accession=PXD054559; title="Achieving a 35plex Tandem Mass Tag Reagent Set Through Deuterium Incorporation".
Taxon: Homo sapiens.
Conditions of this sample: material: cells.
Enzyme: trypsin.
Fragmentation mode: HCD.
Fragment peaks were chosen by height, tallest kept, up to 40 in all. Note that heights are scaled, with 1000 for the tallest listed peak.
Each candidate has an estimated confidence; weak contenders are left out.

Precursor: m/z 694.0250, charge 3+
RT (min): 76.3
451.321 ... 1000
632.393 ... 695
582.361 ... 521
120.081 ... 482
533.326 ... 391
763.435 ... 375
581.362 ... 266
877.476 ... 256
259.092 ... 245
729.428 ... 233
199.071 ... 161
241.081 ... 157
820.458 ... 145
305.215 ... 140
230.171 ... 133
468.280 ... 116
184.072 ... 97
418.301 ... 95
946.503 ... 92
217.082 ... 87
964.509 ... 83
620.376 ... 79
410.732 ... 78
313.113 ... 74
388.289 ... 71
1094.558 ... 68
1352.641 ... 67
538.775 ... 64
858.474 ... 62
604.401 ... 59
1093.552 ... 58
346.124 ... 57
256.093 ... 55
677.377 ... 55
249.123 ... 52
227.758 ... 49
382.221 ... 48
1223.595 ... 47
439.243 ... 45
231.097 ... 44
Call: (tmtpro)-IDVMGGSEEEFMK(tmtpro) (almost certain, 99%)
Molecular formula: C78[13C]14H148N16[15N]4O29S2; Explained intensity: 80%; Measured neutral mass: 2079.053 Da; Stretches of unproven order: none
Annotated peaks:
120.081 immonium F
199.071 internal SE-H2O
217.082 internal SE
231.097 internal EE-CO
241.081 internal EE-H2O
259.092 internal EE
305.215 intact tag
346.124 internal SEE
418.301 b1+
451.321 y1+
533.326 b2+
582.361 y2+
604.401 a3+
632.393 b3+
729.428 y3+
763.435 b4+
820.458 b5+
858.474 y4+
877.476 b6+
946.503 b7-H2O+
964.509 b7+
1093.552 b8+
1094.558 b8+ isotope